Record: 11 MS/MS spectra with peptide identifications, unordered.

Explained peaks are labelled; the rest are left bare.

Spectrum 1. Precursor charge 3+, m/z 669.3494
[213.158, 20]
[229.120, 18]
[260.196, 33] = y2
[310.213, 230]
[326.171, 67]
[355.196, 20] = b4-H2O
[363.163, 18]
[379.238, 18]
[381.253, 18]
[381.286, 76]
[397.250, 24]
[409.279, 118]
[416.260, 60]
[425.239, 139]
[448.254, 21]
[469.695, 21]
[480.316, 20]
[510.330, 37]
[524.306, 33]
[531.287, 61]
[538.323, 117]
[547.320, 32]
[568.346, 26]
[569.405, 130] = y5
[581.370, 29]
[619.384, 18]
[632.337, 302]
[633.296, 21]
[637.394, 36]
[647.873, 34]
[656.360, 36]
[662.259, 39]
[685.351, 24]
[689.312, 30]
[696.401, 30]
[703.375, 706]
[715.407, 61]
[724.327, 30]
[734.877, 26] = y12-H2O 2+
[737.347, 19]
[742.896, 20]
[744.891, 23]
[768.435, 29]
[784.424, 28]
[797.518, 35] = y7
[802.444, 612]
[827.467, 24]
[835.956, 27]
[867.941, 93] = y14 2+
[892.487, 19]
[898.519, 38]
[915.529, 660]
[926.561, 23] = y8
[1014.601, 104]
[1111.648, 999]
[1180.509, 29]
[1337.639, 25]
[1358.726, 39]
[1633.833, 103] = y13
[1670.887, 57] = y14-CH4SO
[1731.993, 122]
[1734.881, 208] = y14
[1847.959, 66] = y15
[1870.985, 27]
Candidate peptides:
#1 ASITFEHM(+15.99)FEEVPIVIK: fairly high, 90%
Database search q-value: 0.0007

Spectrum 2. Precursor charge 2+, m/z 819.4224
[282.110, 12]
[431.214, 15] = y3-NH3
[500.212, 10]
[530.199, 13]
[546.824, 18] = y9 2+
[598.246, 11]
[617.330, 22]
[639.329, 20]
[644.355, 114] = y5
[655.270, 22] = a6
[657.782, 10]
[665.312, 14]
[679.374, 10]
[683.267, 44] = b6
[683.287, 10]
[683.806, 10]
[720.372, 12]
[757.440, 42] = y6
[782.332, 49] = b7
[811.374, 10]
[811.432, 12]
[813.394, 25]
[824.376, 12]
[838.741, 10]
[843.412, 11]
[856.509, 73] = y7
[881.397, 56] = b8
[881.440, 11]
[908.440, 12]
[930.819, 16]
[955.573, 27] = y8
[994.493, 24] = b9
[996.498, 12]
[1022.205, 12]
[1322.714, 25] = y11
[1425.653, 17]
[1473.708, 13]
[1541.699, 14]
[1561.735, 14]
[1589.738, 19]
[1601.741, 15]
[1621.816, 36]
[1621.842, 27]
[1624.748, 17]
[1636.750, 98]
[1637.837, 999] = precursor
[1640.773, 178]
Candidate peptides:
#1 AEDTEHVVIPVC(+57.02)LR: fairly high, 90%
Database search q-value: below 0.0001

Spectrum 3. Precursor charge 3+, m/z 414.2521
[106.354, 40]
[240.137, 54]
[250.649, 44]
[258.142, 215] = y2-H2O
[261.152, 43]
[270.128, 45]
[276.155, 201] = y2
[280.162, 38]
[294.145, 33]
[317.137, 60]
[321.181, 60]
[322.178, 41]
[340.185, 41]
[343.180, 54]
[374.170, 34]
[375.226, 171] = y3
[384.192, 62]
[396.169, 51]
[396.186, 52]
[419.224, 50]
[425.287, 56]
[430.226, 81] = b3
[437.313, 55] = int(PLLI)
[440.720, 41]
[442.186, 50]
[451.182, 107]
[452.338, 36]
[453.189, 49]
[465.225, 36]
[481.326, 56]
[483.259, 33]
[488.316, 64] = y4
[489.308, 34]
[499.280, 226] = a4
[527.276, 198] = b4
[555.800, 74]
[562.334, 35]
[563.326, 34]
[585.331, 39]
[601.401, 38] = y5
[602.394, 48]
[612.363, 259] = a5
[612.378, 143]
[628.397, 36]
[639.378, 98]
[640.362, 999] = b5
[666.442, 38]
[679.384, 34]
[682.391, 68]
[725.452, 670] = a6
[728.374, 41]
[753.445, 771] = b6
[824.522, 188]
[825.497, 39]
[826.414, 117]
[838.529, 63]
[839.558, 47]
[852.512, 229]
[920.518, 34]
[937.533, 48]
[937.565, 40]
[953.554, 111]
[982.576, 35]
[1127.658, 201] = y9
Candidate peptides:
#1 IC(+57.02)RPLLIVEK: high, 99%
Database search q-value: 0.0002

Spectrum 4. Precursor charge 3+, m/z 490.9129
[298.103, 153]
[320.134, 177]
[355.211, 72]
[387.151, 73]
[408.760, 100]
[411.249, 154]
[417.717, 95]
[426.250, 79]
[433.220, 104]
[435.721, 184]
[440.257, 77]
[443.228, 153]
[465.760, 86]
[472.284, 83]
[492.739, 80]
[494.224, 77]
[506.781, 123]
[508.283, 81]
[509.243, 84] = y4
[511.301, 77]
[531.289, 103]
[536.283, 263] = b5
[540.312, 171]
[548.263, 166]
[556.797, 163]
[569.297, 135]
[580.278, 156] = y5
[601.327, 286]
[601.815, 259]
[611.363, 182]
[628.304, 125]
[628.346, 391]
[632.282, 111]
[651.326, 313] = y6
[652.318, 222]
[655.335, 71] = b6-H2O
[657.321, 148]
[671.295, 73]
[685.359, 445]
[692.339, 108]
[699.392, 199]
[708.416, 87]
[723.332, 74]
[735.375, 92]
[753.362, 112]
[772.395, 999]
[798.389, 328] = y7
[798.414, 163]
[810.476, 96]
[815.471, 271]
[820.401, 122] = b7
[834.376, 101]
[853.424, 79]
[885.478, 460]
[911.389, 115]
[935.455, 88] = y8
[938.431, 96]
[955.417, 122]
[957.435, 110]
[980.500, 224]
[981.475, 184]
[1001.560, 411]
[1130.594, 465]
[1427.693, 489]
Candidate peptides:
#1 HSTPLHFAAGYNR: fairly high, 90%
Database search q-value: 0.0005

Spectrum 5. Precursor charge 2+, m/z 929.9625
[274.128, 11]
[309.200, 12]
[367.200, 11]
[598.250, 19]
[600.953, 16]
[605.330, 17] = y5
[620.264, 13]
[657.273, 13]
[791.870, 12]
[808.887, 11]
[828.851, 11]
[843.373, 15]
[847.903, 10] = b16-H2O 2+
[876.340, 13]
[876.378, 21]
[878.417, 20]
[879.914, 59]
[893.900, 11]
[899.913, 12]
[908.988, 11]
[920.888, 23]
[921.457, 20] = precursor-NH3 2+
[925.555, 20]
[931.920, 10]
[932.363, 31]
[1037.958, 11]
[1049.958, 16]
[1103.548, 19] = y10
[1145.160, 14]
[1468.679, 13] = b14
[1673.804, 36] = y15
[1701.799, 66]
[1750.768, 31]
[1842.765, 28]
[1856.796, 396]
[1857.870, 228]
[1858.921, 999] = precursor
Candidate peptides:
#1 GKKPTEDPANDTVDFPK: fairly high, 90%
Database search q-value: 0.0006

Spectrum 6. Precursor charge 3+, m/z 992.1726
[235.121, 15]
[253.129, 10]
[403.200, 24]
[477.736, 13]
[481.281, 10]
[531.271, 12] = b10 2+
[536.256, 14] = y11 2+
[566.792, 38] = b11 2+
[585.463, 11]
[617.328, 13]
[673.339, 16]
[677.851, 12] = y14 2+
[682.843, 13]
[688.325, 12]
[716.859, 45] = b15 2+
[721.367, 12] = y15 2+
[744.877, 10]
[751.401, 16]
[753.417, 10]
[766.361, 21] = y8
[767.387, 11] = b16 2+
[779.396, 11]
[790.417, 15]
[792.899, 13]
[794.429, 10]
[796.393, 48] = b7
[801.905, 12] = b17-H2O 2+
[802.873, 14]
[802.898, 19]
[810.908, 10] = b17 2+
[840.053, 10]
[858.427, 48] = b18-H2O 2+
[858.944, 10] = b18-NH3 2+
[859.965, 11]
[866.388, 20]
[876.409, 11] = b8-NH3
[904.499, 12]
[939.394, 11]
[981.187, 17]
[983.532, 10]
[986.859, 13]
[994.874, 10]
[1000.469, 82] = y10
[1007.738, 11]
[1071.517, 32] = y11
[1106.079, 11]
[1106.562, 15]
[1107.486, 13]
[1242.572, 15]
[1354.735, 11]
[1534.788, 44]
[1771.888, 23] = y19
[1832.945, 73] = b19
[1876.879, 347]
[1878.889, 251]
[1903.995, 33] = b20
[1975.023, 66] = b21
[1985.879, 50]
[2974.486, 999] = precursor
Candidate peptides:
#1 RPGNEELPPAAATGATSLVAAPHSSSSSPSK: fairly high, 90%
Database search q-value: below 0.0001

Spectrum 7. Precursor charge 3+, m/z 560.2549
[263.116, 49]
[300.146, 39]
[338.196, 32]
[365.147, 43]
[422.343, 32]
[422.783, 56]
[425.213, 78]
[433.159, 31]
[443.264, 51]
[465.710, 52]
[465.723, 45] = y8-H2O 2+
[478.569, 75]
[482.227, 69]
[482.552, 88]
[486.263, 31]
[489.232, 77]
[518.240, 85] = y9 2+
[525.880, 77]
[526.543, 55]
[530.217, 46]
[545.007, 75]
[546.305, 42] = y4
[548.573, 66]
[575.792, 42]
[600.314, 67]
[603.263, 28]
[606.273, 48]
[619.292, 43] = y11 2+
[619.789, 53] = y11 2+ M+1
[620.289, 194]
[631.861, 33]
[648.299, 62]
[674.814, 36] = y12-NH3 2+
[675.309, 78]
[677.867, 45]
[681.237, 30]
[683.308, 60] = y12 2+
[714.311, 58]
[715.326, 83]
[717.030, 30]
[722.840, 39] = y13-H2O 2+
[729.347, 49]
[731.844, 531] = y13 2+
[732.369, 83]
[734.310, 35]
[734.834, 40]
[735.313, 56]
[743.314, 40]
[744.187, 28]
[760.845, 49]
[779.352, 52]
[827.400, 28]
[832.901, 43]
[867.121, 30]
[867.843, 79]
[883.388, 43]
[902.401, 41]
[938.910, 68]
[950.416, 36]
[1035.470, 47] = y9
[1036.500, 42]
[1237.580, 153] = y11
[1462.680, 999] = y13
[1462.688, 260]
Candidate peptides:
#1 SEPQTTSEASDKENR: fairly high, 90%
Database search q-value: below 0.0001

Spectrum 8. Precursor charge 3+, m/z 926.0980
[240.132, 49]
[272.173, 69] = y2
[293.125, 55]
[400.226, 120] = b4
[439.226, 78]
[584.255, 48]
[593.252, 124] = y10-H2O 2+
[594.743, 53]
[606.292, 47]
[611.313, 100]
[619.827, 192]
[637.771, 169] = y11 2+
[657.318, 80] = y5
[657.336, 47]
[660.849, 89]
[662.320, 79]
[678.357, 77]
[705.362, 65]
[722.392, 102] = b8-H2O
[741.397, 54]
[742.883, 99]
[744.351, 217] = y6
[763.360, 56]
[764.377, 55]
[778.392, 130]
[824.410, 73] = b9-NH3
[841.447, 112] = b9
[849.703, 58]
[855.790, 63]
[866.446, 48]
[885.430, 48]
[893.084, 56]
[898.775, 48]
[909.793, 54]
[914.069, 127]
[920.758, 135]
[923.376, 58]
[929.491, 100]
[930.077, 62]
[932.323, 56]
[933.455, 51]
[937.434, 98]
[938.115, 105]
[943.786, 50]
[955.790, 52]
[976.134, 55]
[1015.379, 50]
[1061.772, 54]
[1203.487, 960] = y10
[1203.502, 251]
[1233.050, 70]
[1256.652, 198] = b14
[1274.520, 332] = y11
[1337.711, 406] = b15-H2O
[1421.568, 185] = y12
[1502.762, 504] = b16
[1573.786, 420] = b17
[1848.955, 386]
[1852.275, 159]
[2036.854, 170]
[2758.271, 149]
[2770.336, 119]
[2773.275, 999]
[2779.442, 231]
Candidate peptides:
#1 QIASGPSVTGGSITVM(+15.99)APDSC(+57.02)SPC(+57.02)QPR: fairly high, 90%
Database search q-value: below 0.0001

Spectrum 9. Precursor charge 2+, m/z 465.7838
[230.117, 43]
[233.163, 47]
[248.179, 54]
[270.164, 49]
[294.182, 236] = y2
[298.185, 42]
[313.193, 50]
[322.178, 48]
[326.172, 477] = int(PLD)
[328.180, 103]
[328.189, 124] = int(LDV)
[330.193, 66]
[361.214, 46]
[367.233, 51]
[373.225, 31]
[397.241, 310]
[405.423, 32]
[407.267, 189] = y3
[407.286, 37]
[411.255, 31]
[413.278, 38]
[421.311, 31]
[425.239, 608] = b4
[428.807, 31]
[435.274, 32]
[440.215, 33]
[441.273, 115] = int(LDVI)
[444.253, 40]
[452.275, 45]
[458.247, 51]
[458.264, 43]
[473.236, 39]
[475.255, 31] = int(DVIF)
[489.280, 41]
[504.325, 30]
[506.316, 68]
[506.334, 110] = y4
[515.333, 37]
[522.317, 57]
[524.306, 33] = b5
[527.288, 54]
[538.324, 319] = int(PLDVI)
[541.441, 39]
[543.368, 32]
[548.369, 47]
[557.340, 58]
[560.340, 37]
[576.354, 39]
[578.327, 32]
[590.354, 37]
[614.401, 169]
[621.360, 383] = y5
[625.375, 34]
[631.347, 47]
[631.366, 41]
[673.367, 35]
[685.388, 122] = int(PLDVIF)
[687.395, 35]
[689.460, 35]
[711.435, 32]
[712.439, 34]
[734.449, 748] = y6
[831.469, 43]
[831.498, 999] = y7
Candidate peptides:
#1 VPLDVIFK: high, 99%
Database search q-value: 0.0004

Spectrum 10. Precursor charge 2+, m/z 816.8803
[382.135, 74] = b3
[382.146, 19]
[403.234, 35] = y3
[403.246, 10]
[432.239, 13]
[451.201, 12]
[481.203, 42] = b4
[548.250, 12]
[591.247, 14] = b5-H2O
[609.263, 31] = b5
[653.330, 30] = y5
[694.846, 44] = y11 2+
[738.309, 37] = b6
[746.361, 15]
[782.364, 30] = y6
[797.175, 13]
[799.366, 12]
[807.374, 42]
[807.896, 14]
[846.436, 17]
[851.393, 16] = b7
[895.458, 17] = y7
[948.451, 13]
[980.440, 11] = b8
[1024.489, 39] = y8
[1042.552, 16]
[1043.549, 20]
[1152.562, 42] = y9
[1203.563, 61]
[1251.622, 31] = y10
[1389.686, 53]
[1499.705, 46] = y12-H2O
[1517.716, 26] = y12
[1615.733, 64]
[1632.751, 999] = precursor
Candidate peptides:
#1 DEHVQELESYIDR: high, 99%
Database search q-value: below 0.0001

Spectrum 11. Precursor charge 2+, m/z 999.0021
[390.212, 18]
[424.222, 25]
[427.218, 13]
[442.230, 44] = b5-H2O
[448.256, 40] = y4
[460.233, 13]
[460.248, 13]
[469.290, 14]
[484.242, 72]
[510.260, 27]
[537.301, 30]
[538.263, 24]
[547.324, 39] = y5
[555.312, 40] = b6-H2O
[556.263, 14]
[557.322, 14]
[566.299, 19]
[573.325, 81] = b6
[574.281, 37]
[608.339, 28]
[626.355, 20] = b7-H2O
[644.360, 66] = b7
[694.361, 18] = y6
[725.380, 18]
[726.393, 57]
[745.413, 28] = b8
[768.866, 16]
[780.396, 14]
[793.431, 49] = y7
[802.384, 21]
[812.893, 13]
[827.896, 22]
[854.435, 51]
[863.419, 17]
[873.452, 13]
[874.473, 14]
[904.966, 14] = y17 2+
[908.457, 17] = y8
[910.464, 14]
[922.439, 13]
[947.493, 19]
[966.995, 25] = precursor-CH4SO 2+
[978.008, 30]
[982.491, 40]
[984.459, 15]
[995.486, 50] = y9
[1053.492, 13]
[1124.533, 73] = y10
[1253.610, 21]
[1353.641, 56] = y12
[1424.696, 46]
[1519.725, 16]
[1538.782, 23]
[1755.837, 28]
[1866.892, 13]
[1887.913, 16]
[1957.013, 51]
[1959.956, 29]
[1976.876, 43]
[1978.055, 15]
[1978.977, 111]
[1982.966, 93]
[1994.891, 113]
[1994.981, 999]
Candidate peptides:
#1 STASLLATQESDVM(+15.99)VGPFK: high, 99%
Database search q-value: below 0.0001

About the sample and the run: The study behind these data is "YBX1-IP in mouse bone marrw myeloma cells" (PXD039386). The sample originates from Mus musculus. For digestion, trypsin was used. The peptide ions were fragmented by CID; the mass spectrometer was Q Exactive HF.